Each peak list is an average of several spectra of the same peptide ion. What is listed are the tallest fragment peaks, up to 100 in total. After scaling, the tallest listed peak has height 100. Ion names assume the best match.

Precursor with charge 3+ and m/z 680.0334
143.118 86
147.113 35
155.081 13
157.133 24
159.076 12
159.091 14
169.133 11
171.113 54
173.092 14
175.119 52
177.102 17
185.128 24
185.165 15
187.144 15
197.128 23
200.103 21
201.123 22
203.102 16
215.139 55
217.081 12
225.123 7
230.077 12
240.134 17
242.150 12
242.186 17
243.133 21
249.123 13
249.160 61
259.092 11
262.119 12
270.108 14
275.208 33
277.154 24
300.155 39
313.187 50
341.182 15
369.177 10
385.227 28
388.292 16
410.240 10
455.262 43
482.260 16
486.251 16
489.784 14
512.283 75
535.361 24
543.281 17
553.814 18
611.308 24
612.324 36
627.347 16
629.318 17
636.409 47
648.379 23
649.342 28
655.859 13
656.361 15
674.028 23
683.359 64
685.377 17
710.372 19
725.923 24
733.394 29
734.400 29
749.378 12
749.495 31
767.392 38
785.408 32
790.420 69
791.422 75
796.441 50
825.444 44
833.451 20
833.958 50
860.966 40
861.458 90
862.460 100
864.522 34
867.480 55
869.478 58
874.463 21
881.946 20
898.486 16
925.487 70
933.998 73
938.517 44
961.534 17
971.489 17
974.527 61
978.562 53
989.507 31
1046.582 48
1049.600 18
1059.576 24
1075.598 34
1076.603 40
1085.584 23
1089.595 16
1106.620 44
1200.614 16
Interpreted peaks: 215.139 (a2+), 978.562 (y8+), 636.409 (y5+), 1106.620 (y10+), 767.392 (b7-H2O+), 147.113 (y1+), 864.522 (y7+), 275.208 (y2+), 785.408 (b7+), 749.495 (y6+), 535.361 (y4+), 611.308 (b5-H2O+), 674.028 (prec-H2O+++), 243.133 (b2+), 710.372 (b6-H2O+), 553.814 (y10++), 1049.600 (y9+), 971.489 (b9-H2O+), 961.534 (y8-NH3+), 629.318 (b5+), 898.486 (y16++), 486.251 (b9-H2O++), 388.292 (y3+), 482.260 (b4-H2O+), 627.347 (y11++), 1089.595 (y10-NH3+), 656.361 (y12++ M+1), 489.784 (y8++), 655.859 (y12++), 262.119 (internal-GFG), 225.123 (b2-H2O+)
Putative peptide: ELKEEVGFGANDLTFLKK
Confidence: 99%
Also possible: nothing close
Matched intensity: 25%
Bonds covered: 14 of 17

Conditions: Material from Escherichia coli was analysed. Frag. method: HCD.